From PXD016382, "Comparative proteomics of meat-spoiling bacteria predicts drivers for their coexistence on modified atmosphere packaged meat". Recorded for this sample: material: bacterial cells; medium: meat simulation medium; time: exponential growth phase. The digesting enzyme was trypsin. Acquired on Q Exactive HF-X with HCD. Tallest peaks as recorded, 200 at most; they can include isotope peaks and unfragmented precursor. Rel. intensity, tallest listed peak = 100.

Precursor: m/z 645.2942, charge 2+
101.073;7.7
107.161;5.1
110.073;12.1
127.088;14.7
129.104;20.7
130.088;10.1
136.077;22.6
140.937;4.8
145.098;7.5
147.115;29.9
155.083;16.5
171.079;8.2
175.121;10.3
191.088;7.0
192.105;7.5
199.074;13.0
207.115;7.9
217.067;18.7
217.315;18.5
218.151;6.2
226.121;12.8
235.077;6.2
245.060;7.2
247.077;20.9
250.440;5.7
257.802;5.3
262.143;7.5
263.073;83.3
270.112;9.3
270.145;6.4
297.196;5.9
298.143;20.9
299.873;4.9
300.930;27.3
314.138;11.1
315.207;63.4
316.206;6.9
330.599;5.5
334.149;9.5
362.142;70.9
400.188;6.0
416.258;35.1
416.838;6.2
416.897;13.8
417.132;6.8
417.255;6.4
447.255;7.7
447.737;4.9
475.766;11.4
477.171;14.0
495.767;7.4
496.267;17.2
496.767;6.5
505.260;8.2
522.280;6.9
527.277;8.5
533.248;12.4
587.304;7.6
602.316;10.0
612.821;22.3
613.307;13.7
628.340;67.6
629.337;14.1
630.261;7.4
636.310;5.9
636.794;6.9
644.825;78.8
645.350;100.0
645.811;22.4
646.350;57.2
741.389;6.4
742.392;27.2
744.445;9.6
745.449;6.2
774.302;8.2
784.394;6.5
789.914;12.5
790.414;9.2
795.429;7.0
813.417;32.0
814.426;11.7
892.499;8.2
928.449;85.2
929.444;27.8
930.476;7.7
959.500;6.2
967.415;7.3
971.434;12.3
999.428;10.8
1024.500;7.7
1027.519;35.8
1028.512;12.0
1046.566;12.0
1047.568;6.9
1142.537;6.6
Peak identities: 129.10 is y1-H2O | 130.09 is y1-NH3 | 147.12 is y1 | 199.07 is b2-CH4SO | 218.15 is y2 | 235.08 is a2 | 245.06 is b2-H2O | 263.07 is b2 | 297.20 is y3-H2O | 298.14 is b3-CH4SO | 314.14 is PDT internal | 315.21 is y3 | 334.15 is a3 | 362.14 is b3 | 400.19 is VDAN internal | 416.26 is y4 | 477.17 is b4 | 505.26 is y10-H2O++ | 628.34 is y6 | 813.42 is y8 | 814.43 is y8 isotope | 928.45 is y9 | 929.44 is y9 isotope | 1027.52 is y10 | 1142.54 is y11
Possible sequences:
- M(+15.99)DVDANPDTPAK | 0.99
Calculated mass: 1288.5605 Da
Intensity explained: 43%
Backbone bonds with an ion: 9 of 11
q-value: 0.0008